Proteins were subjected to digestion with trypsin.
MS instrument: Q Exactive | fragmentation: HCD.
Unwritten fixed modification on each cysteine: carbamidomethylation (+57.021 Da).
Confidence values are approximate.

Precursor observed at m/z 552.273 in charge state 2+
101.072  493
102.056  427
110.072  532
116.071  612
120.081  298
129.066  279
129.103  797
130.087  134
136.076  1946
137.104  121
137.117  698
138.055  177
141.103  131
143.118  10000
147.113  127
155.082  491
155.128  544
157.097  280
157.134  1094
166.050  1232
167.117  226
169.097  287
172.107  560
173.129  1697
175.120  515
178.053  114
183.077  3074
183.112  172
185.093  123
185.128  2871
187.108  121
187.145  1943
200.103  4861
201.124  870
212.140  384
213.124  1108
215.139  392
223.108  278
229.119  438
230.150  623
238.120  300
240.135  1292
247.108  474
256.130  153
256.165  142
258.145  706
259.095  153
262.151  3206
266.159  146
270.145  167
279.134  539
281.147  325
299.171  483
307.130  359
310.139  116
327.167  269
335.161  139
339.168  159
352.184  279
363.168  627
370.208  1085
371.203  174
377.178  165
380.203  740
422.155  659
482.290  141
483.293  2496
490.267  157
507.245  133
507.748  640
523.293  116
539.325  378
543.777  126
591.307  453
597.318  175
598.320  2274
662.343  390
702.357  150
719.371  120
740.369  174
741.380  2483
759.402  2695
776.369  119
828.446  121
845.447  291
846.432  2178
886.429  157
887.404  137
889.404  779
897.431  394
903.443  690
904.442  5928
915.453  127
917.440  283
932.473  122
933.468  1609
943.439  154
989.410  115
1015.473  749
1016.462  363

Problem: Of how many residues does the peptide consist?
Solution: The peptide has 9 residues.

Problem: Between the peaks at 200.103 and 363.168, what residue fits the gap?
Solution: The gap equals 163.065 and corresponds to tyrosine (Y), which has a residue mass of 163.063.

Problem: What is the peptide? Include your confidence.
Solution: AQYEEIANR(+10.01)
Match confidence: 0.99

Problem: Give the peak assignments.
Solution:
- imm. Q, 101.072
- imm. E, 102.056
- imm. Y, 136.076
- y1-H2O, 167.117
- a2, 172.107
- b2-NH3, 183.077
- y1, 185.128
- b2, 200.103
- y2, 299.171
- b3, 363.168
- y3, 370.208
- int(YEE), 422.155
- y4, 483.293
- y8-H2O 2+, 507.748
- y6, 741.380
- y7-H2O, 886.429
- y7, 904.442
- y8-NH3, 1015.473

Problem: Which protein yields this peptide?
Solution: Keratin, type II cytoskeletal 5 (KRT5, P13647, Homo sapiens), residues 344 to 352.

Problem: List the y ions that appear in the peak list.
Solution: y1, y2, y3, y4, y6 and y7.